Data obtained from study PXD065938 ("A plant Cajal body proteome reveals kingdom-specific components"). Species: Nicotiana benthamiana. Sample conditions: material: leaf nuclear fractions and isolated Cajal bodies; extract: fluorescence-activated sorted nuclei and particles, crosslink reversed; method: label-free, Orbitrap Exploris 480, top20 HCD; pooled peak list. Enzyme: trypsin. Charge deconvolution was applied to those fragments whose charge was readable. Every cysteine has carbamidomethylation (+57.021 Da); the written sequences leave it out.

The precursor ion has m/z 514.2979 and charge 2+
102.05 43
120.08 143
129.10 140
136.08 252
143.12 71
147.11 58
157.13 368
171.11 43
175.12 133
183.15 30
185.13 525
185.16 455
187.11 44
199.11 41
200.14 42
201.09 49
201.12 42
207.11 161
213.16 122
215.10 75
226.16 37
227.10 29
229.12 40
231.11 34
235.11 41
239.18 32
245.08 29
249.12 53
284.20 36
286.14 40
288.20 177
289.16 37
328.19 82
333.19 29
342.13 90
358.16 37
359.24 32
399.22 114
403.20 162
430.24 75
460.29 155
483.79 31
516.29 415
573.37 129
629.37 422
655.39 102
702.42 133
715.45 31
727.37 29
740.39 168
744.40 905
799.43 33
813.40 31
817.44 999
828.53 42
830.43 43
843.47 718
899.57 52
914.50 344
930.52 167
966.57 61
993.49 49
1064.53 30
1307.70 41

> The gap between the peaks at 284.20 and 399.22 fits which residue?
Between the peaks lies a gap of 115.02, matching aspartate (D), for which the residue mass is 115.03.

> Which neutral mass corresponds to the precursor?
In daltons, 1026.581, from (m/z − 1.00728) × 2.

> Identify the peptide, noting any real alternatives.
LAVDILNNR 0.99

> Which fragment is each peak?
744.40 → y6+
843.47 → y7+
185.13 → b2+
629.37 → y5+
516.29 → y4+
157.13 → a2+
914.50 → y8+
403.20 → y3+
175.12 → y1+
399.22 → b4+
328.19 → internal-VDI
215.10 → internal-VD
143.12 → internal-AV-CO
187.11 → internal-VD-CO
171.11 → internal-AV
201.12 → internal-DI-CO
229.12 → internal-DI
286.14 → internal-AVD
289.16 → y2+
284.20 → b3+
727.37 → y6-NH3+

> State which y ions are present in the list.
y1, y2, y3, y4, y5, y6, y7 and y8.

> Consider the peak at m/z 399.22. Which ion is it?
The ion at m/z 399.22 is b4+, corresponding to the first 4 residues (LAVD), charge 1+.

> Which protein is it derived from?
NHL repeat-containing protein 2 (LOC104238318, A0A1U7XMV4, Nicotiana sylvestris), residues 597 to 605 (not unique: other genes encoding it, 2).